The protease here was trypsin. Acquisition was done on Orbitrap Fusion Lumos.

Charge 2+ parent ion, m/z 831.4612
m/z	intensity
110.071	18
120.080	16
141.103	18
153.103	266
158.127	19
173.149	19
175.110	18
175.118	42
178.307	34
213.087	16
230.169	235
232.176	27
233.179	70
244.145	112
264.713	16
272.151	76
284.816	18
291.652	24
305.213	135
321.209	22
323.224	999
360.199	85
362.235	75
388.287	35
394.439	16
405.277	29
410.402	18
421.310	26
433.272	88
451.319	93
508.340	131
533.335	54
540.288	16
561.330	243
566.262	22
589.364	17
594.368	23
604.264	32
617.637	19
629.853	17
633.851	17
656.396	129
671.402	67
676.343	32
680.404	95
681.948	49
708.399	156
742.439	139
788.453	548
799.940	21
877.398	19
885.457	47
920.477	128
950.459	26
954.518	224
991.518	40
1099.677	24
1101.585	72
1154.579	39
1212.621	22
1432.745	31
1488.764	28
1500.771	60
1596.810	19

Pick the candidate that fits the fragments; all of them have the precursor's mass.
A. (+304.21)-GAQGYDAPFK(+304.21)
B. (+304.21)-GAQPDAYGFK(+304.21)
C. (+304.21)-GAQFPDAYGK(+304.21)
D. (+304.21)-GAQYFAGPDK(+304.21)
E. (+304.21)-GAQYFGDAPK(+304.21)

(+304.21)-GAQFPDAYGK(+304.21), labeled C. Looking at matched b and y ions, we get 5 for A, 5 for B, 13 for C, 5 for D and 5 for E.

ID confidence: 0.99
Fragment assignments: {"y1": 451.319, "y2": 508.340, "y3": 671.402, "y4": 742.439, "y6": 954.518, "y7": 1101.585, "b1": 362.235, "b2": 433.272, "b3": 561.330, "b4": 708.399, "b6": 920.477, "b7": 991.518, "b8": 1154.579, "y8-17": 1212.621, "a2": 405.277, "a3": 533.335, "a4": 680.404, "immonium F": 120.080, "cleaved tag": 305.213}